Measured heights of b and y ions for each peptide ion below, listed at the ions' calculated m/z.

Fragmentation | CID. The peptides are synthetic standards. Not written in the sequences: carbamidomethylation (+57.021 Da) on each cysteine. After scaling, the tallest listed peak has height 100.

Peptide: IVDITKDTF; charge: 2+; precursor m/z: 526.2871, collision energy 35
[166.0863 41.0] "y1+"
[267.1339 62.6] "y2+"
[306.1554 2.4] "y5++"
[328.1867 6.0] "b3+"
[393.2238 1.2] "b7++"
[420.2109 2.4] "y7++"
[441.2708 28.9] "b4+"
[443.7477 18.1] "b8++"
[469.7451 1.2] "y8++"
[510.2558 1.2] "y4+"
[724.3876 100.0] "y6+"
[785.4404 12.0] "b7+"
[886.4880 16.9] "b8+"

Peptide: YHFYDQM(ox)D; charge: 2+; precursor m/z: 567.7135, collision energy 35
[281.0802 24.0] "y2+"
[301.1295 12.0] "b2+"
[409.1388 11.0] "y3+"
[427.6770 3.0] "b6++"
[448.1979 11.0] "b3+"
[501.1947 100.0] "b7++"
[524.1657 18.0] "y4+"
[611.2612 25.0] "b4+"
[687.2290 5.0] "y5+"
[726.2882 25.0] "b5+"
[834.2974 11.0] "y6+"
[854.3468 40.0] "b6+"
[1001.3822 7.0] "b7+"

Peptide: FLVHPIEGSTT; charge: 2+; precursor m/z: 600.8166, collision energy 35
[221.1132 18.8] "y2+"
[261.1598 22.9] "b2+"
[360.2282 10.4] "b3+"
[365.1667 4.2] "y4+"
[418.7369 2.1] "b7++"
[447.2476 4.2] "b8++"
[470.7404 2.1] "y9++"
[490.7636 8.3] "b9++"
[494.2093 47.9] "y5+"
[497.2871 56.2] "b4+"
[527.2824 16.7] "y10++"
[541.2875 100.0] "b10++"
[704.3461 52.1] "y7+"
[707.4239 81.2] "b6+"
[836.4665 54.2] "b7+"
[841.4050 25.0] "y8+"
[893.4880 22.9] "b8+"
[940.4734 29.2] "y9+"
[980.5200 75.0] "b9+"
[1081.5676 43.8] "b10+"

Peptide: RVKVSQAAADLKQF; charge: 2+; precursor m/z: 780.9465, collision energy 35
[294.1448 6.9] "y2+"
[384.2718 2.3] "b3+"
[420.7561 3.4] "b8++"
[422.2398 9.2] "y3+"
[456.2747 3.4] "b9++"
[483.3402 6.9] "b4+"
[513.7881 18.4] "b10++"
[535.3239 32.2] "y4+"
[570.3722 20.7] "b5+"
[634.3777 72.4] "b12++"
[650.3508 5.7] "y5+"
[698.4308 100.0] "b6+"
[702.8959 3.4] "y13++"
[721.3879 5.7] "y6+"
[769.4679 6.9] "b7+"
[792.4250 2.3] "y7+"
[840.5050 13.8] "b8+"
[863.4622 3.4] "y8+"
[911.5421 18.4] "b9+"
[991.5208 1.1] "y9+"
[1026.5691 89.6] "b10+"
[1078.5527 5.7] "y10+"
[1139.6531 33.3] "b11+"
[1177.6212 1.1] "y11+"
[1267.7480 28.7] "b12+"

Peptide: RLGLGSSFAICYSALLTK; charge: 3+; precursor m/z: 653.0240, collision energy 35
[237.6679 1.0] "y4++"
[248.1605 25.0] "y2+"
[249.1634 7.0] "b5++"
[270.1924 3.0] "b2+"
[316.7025 1.0] "y6++"
[327.2139 4.0] "b3+"
[336.1954 2.0] "b7++"
[361.2445 46.0] "y3+"
[398.2342 9.0] "y7++"
[409.7296 6.0] "b8++"
[440.2980 6.0] "b4+"
[445.2481 45.0] "b9++"
[474.3286 41.0] "y4+"
[478.2495 51.0] "y8++"
[497.3195 3.0] "b5+"
[501.7902 100.0] "b10++"
[534.7916 58.0] "y9++"
[545.3657 32.0] "y5+"
[570.3101 16.0] "y10++"
[581.8055 81.0] "b11++"
[584.3515 9.0] "b6+"
[632.3978 62.0] "y6+"
[643.8443 57.0] "y11++"
[663.3372 16.0] "b12++"
[671.3835 10.0] "b7+"
[687.3603 5.0] "y12++"
[706.8532 43.0] "b13++"
[730.8763 7.0] "y13++"
[742.3718 40.0] "b14++"
[759.3871 8.0] "y14++"
[795.4611 85.0] "y7+"
[798.9138 75.0] "b15++"
[815.9291 7.0] "y15++"
[818.4519 24.0] "b8+"
[844.4398 4.0] "y16++"
[855.4558 91.0] "b16++"
[889.4890 59.0] "b9+"
[900.9819 6.0] "y17++"
[905.9797 55.0] "b17++"
[955.4918 86.0] "y8+"
[1002.5731 26.0] "b10+"
[1068.5758 23.0] "y9+"
[1139.6129 5.0] "y10+"
[1162.6038 3.0] "b11+"

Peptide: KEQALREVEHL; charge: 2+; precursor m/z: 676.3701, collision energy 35
[258.1448 1.0] "b2+"
[269.1608 10.0] "y2+"
[398.2034 6.0] "y3+"
[448.2534 2.0] "y7++"
[457.2405 1.0] "b4+"
[483.7720 1.0] "y8++"
[497.2718 3.0] "y4+"
[542.2933 4.0] "b9++"
[547.8013 14.0] "y9++"
[570.3246 1.0] "b5+"
[610.8228 100.0] "b10++"
[612.3226 27.0] "y10++"
[626.3144 3.0] "y5+"
[726.4257 3.0] "b6+"
[782.4155 6.0] "y6+"
[855.4683 4.0] "b7+"
[895.4996 3.0] "y7+"
[954.5367 12.0] "b8+"
[966.5367 6.0] "y8+"
[1083.5793 29.0] "b9+"
[1094.5953 6.0] "y9+"
[1223.6378 3.0] "y10+"

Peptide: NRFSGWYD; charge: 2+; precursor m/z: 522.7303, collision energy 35
[271.1513 5.0] "b2+"
[297.1081 44.0] "y2+"
[374.6799 5.0] "b6++"
[418.2197 5.0] "b3+"
[456.2116 100.0] "b7++"
[465.7089 2.0] "y7++"
[483.1874 4.0] "y3+"
[505.2518 17.0] "b4+"
[540.2089 3.0] "y4+"
[562.2732 4.0] "b5+"
[627.2409 3.0] "y5+"
[748.3525 66.0] "b6+"
[774.3093 6.0] "y6+"
[911.4158 15.0] "b7+"

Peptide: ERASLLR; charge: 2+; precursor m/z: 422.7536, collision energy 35
[175.1190 18.0] "y1+"
[286.1510 5.0] "b2+"
[288.2030 5.0] "y2+"
[357.1881 1.0] "b3+"
[358.2323 100.0] "y6++"
[401.2871 6.0] "y3+"
[488.3191 7.0] "y4+"
[557.3042 8.0] "b5+"
[559.3562 19.0] "y5+"
[670.3882 23.0] "b6+"

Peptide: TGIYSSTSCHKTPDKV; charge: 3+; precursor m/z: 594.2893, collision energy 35
[272.1605 6.0] "b3+"
[435.2238 2.0] "b4+"
[458.2609 2.0] "y4+"
[522.2559 2.0] "b5+"
[536.2662 11.0] "y9++"
[547.7322 1.0] "b10++"
[559.3086 3.0] "y5+"
[586.7900 3.0] "y10++"
[630.3061 9.0] "y11++"
[662.3035 2.0] "b12++"
[673.8221 32.0] "y12++"
[755.3538 100.0] "y13++"
[768.3434 4.0] "b14++"
[811.8958 17.0] "y14++"
[832.3909 3.0] "b15++"
[840.4065 6.0] "y15++"

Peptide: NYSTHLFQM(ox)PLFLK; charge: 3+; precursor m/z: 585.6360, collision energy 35
[278.1135 8.0] "b2+"
[309.2047 1.0] "y5++"
[382.7224 2.0] "y6++"
[407.2653 1.0] "y3+"
[446.7517 6.0] "y7++"
[496.2352 2.0] "b8++"
[520.3494 2.0] "y4+"
[569.7529 6.0] "b9++"
[576.8279 2.0] "y9++"
[617.4021 11.0] "y5+"
[618.2793 3.0] "b10++"
[645.3574 1.0] "y10++"
[695.8812 7.0] "y11++"
[739.3972 100.0] "y12++"
[748.3556 2.0] "b12++"
[764.4375 5.0] "y6+"
[804.8976 2.0] "b13++"
[820.9289 5.0] "y13++"
[863.4046 2.0] "b7+"
[892.4961 2.0] "y7+"

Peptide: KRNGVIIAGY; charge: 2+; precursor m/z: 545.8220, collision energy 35
[182.0812 40.0] "y1+"
[239.1026 29.0] "y2+"
[285.2033 5.0] "b2+"
[310.1397 27.0] "y3+"
[334.7137 14.0] "b6++"
[391.2558 44.0] "b7++"
[399.2463 30.0] "b3+"
[423.2238 21.0] "y4+"
[426.7743 85.0] "b8++"
[455.2851 78.0] "b9++"
[481.7745 3.0] "y9++"
[536.3079 77.0] "y5+"
[555.3362 20.0] "b5+"
[635.3763 1.0] "y6+"
[668.4202 75.0] "b6+"
[781.5043 100.0] "b7+"
[806.4407 2.0] "y8+"
[852.5414 26.0] "b8+"
[909.5629 16.0] "b9+"
[962.5418 8.0] "y9+"

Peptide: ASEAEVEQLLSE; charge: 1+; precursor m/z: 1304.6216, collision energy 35
[488.1987 2.0] "b5+"
[587.2672 3.0] "b6+"
[589.3192 6.0] "y5+"
[718.3618 5.0] "y6+"
[844.3683 13.0] "b8+"
[946.4728 2.0] "y8+"
[957.4524 70.0] "b9+"
[1017.5099 3.0] "y9+"
[1070.5364 100.0] "b10+"
[1157.5685 64.0] "b11+"
[1233.5845 3.0] "y11+"

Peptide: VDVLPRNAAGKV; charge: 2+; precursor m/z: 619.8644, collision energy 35
[215.1026 10.1] "b2+"
[246.1812 6.3] "y2+"
[303.2027 13.9] "y3+"
[314.1711 20.3] "b3+"
[358.2141 3.8] "y7++"
[374.2398 11.4] "y4+"
[397.7296 5.1] "b7++"
[406.7405 11.4] "y8++"
[427.2551 8.9] "b4+"
[433.2481 11.4] "b8++"
[445.2769 5.1] "y5+"
[463.2825 17.7] "y9++"
[468.7667 5.1] "b9++"
[497.2774 8.9] "b10++"
[512.8167 53.2] "y10++"
[524.3079 12.7] "b5+"
[559.3198 7.6] "y6+"
[561.3250 82.3] "b11++"
[570.3302 100.0] "y11++"
[680.4090 2.5] "b6+"
[812.4737 54.4] "y8+"
[865.4890 10.1] "b8+"
[925.5578 7.6] "y9+"
[936.5261 19.0] "b9+"
[993.5476 16.5] "b10+"
[1024.6262 6.3] "y10+"
[1121.6426 2.5] "b11+"

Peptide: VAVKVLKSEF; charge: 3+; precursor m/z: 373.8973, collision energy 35
[166.0863 2.0] "y1+"
[171.1128 9.0] "b2+"
[312.1736 1.0] "y5++"
[361.7078 3.0] "y6++"
[425.7553 4.0] "y7++"
[475.2895 74.0] "y8++"
[477.8028 6.0] "b9++"
[510.2558 3.0] "y4+"
[510.8080 100.0] "y9++"
[610.4286 1.0] "b6+"
[623.3399 2.0] "y5+"
[722.4083 3.0] "y6+"